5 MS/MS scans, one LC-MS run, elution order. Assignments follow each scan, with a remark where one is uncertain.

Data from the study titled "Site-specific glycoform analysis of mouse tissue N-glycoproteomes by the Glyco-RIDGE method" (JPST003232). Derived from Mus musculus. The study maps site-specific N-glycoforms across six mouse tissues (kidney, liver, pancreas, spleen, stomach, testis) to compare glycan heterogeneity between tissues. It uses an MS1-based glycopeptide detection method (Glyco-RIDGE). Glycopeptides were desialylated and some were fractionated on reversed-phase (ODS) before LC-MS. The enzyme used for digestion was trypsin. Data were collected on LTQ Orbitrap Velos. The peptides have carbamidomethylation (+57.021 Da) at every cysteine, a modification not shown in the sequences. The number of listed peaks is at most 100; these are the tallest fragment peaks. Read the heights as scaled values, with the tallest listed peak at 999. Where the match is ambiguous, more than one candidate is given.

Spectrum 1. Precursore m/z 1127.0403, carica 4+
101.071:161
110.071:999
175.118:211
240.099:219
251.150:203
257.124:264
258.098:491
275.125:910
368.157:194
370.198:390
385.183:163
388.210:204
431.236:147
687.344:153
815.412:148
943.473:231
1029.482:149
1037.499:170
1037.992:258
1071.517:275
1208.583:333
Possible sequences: unassigned

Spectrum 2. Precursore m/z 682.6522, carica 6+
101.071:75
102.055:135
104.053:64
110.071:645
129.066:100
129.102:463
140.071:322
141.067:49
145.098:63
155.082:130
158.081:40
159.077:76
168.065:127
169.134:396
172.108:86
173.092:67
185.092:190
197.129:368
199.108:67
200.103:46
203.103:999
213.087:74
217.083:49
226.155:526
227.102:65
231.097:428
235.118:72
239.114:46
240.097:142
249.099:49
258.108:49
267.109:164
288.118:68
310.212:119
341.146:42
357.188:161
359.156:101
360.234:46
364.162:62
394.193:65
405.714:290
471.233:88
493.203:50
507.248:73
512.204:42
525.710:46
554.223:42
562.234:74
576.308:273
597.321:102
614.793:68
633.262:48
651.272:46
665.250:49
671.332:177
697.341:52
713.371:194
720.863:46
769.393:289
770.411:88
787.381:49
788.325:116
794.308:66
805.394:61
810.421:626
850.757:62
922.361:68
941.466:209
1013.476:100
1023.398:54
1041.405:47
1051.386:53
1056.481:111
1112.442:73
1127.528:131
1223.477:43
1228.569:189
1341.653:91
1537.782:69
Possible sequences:
* TEQASEEHEQETAAPEHEGTHPKPVLTADMPHSERGK: 90%
Theoretical neutral mass: 4089.8723 Da
Share of listed intensity explained: 83%
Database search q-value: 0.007
Marked peaks: 101.07 Imm-Q, 102.06 Imm-E, 104.05 Imm-M, 110.07 Imm-H, 129.10 y1-H2O, 141.07 internal AS-H2O, 145.10 internal TA-CO, 155.08 internal TA-H2O, 159.08 internal AS, 169.13 internal PV-CO, 172.11 y3-NH3^2, 173.09 internal TA, 197.13 internal PV, 199.11 internal PE-CO, 200.10 internal QA, 203.10 a2, 213.09 b2-H2O, 217.08 internal SE, 226.16 internal PK, 227.10 internal PE, 231.10 b2, 235.12 internal HP, 239.11 internal TH, 240.10 internal EQ-H2O, 249.10 internal EH-H2O, 258.11 internal EQ, 267.11 internal EH, 288.12 internal ASE, 310.21 internal PVL, 341.15 b3-H2O, 357.19 y6^2, 359.16 b3, 360.23 y3, 364.16 internal PEH, 405.71 y7^2, 471.23 y8^2, 493.20 internal PEHE, 512.20 b9-H2O^2, 576.31 y5, 597.32 internal PVLTAD, 614.79 y11^2, 651.27 internal PEHEGT, 671.33 y12^2, 713.37 y6, 720.86 y13^2, 769.39 y14^2, 810.42 y7, 850.76 y23^3, 941.47 y8, 1023.40 b9-H2O, 1041.41 b9, 1056.48 y9, 1127.53 y10, 1228.57 y11, 1341.65 y12, 1537.78 y14

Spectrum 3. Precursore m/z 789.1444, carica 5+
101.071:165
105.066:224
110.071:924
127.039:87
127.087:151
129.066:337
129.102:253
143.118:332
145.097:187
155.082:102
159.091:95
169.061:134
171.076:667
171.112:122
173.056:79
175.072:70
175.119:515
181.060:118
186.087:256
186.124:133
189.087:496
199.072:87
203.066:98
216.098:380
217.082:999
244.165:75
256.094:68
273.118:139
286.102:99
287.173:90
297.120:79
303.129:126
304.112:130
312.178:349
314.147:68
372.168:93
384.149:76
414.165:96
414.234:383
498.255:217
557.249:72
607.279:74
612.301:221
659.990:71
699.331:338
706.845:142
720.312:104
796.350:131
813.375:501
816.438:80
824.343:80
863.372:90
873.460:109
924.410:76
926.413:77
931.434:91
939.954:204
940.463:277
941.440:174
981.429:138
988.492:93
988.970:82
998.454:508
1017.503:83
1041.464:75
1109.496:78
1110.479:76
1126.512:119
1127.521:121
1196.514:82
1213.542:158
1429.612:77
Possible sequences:
* TDSQGQSFHYGQTGGHSLSSHQGQTDSQGQNSNWHR: 90%
Theoretical neutral mass: 3940.6882 Da
Share of listed intensity explained: 60%
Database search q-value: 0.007
Marked peaks: 101.07 Imm-Q, 110.07 Imm-H, 159.09 Imm-W, 175.07 internal SS, 175.12 y1, 186.09 internal QG, 189.09 a2, 199.07 b2-H2O, 203.07 internal DS, 216.10 internal SQ, 217.08 b2, 273.12 internal SQG, 286.10 b3-H2O, 304.11 b3, 312.18 y2, 314.15 internal QGQ, 372.17 internal SFH, 414.17 b4-H2O, 498.26 y3, 607.28 y10^2, 612.30 y4, 699.33 y5, 796.35 y6-NH3, 813.38 y6, 863.37 y15-NH3^2, 924.41 y7-NH3, 941.44 y7, 981.43 y8-NH3, 998.45 y8, 1109.50 y9-NH3, 1126.51 y9, 1127.52 y9 13C, 1196.51 y10-NH3, 1213.54 y10, 1429.61 y12

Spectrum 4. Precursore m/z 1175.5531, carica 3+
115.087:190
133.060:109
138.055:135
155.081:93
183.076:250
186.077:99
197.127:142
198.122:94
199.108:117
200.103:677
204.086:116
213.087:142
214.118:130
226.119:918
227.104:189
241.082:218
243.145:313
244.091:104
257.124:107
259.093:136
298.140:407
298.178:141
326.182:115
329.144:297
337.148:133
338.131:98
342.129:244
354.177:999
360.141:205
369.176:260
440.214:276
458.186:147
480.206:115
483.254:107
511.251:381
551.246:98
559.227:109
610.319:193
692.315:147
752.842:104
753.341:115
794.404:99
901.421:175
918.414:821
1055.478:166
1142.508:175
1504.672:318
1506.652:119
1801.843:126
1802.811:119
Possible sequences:
* AQEETPQQPEAAAAVTTPVTPAGHSHPETNSNEK: 90%
Theoretical neutral mass: 3523.6451 Da
Share of listed intensity explained: 68%
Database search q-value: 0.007
Marked peaks: 183.08 b2-NH3, 200.10 b2, 214.12 internal AAA, 226.12 internal PAG, 298.14 internal PEA, 298.18 internal TPV, 329.14 b3, 342.13 internal EET-H2O, 354.18 internal PQQ, 360.14 internal EET, 369.18 internal PEAA, 440.21 internal PEAAA, 458.19 b4, 511.25 internal PEAAAA, 559.23 b5, 692.32 y6, 752.84 y14^2, 753.34 y14^2 13C, 901.42 y17^2, 918.41 y8, 1055.48 y9, 1142.51 y10, 1504.67 y14, 1801.84 y17

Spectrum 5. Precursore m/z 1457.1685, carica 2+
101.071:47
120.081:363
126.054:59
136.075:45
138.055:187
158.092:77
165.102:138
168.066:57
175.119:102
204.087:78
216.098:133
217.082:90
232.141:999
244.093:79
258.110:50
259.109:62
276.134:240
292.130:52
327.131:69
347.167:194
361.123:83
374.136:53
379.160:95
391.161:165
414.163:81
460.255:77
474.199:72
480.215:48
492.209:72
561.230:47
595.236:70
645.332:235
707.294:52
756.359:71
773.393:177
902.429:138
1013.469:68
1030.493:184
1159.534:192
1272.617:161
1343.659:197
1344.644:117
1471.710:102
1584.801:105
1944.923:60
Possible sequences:
* FQDTSQYVCAELQALEQEQGQIDGR: 99%
Theoretical neutral mass: 2912.3247 Da
Share of listed intensity explained: 83%
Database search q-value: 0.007
Marked peaks: 101.07 Imm-Q, 120.08 Imm-F, 136.08 Imm-Y, 158.09 y1-NH3, 175.12 y1, 216.10 internal SQ, 217.08 internal DT, 232.14 y2, 244.09 internal QD, 258.11 internal EQ, 259.11 b2-NH3, 276.13 b2, 292.13 internal QY, 347.17 y3, 374.14 b3-NH3, 379.16 internal SQY, 391.16 b3, 460.26 y4, 474.20 b4-H2O, 492.21 b4, 561.23 b5-H2O, 645.33 y6, 707.29 b6, 756.36 y7-NH3, 773.39 y7, 902.43 y8, 1013.47 y9-NH3, 1030.49 y9, 1159.53 y10, 1272.62 y11, 1343.66 y12, 1471.71 y13, 1584.80 y14, 1944.92 y17